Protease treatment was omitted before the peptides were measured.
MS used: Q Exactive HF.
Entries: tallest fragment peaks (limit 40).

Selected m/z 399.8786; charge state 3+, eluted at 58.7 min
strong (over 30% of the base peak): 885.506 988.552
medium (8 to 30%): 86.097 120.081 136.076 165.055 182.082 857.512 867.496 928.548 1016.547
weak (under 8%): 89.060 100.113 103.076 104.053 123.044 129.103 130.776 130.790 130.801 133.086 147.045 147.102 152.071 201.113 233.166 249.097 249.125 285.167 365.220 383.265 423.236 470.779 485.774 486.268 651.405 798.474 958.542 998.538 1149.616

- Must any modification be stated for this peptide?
  No modification to report.

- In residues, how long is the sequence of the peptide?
  Length: 9 residues.

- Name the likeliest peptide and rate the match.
  RQLPRFSMY
Probability: 0.99

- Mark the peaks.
  L/I immonium 86.10, M immonium 104.05, F immonium 120.08, Y immonium 136.08, y(1) 182.08, b(2) 285.17, b(5) 651.41, b(6) 798.47, a(7) 857.51, b(7)-H2O 867.50, b(7) 885.51, a(8) 988.55, b(8)-H2O 998.54, b(8) 1016.55